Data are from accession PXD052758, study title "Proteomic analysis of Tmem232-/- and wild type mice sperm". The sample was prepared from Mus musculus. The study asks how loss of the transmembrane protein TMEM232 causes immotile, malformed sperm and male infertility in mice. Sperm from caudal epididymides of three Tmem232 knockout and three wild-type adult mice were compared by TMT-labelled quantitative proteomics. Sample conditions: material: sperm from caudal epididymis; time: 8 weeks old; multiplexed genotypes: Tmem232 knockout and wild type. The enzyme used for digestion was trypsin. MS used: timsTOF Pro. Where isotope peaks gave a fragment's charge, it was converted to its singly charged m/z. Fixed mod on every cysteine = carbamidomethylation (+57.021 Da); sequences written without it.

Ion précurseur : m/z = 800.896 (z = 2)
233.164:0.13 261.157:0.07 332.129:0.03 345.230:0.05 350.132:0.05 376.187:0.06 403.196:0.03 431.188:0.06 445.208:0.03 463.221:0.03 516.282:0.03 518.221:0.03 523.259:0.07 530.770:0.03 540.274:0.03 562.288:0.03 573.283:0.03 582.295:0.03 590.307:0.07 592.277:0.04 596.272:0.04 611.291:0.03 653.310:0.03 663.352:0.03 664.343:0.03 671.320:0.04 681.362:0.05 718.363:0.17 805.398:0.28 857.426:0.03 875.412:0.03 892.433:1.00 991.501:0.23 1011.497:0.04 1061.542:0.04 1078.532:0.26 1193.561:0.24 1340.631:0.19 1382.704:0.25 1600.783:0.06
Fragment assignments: {"345.230": "y3", "590.307": "y5", "718.363": "y6", "805.398": "y7", "892.433": "y8", "991.501": "y9", "1078.532": "y10", "1193.561": "y11", "1340.631": "y12", "261.157": "b2", "523.259": "b4", "573.283": "y5-17", "875.412": "y8-17", "530.770": "y10-18^2", "592.277": "b5-18", "233.164": "a2", "1600.783": "prec", "350.132": "internal FDS", "376.187": "internal LFD", "463.221": "internal LFDS"}
Rank 1: FLFDSVSSQNMGLR - very strong, 99%
Chemical formula: C70H109N19O22S
Calculated mass: 1599.7715 Da
Intensity explained: 78%
Bonds covered: 9 of 13
Protein match: Importin-5 (Ipo5, Q8BKC5)
Protein positions: 135-148
Organism: Mus musculus
Measured neutral mass: 1599.777 Da
Stretches of unproven order: F1-L2, N10-M11, G12-R14